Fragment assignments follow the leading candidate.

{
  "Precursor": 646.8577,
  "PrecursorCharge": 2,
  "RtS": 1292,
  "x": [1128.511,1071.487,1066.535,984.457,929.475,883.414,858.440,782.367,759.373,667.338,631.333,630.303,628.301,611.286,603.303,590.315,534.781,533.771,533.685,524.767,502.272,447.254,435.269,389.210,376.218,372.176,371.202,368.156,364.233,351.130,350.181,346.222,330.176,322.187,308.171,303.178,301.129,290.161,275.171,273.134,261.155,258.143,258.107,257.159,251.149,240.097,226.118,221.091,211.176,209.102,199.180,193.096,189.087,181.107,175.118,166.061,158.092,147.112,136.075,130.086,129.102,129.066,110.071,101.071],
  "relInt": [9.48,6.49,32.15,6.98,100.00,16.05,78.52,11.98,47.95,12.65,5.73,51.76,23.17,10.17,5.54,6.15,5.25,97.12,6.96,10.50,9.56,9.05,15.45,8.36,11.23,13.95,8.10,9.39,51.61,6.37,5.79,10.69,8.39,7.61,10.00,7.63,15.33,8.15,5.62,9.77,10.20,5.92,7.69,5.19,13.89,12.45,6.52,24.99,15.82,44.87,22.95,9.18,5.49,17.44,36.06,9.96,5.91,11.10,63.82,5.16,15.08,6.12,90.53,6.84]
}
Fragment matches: y1 = 175.12, y3 = 303.18, y5 = 502.27, y7 = 759.37, y8 = 858.44, y9 = 929.48, y10 = 1066.54, y10^2+ = 533.77, y11^2+ = 590.32, b3 = 364.23, b4 = 435.27, y1-NH3 = 158.09, y10-H2O^2+ = 524.77, b3-H2O = 346.22, a2 = 199.18, int(GA) = 129.07, int(HA-CO) = 181.11, int(HA) = 209.10, int(EQ-H2O) = 240.10, int(IH) = 251.15, int(EQ) = 258.11, int(HAV) = 308.17, int(IHA) = 322.19, Q immonium = 101.07, H immonium = 110.07
Candidate sequences: {"IIHAVEQAQGAR": "99%"}
Modified residues: none | Elemental formula: C55H93N19O17 | Theoretical neutral mass: 1291.6997 Da | Intensity explained: 61% | Bond coverage: 8 of 11 | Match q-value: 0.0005 | Observed mass: 1291.701 Da | Order not shown by the fragments: E6-Q7, A8-Q9, G10-A11
Probable co-eluting peptide: YGSTTDGYATQK [z=2] - y1 = 147.11, b2 = 221.09, y2 = 275.17, y3 = 376.22, y4 = 447.25, y6 = 667.34, y7 = 782.37, y8 = 883.41, y9 = 984.46, y10 = 1071.49, y11 = 1128.51

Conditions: Digestion protease: trypsin. Mass spectrometer used: Q Exactive HF-X.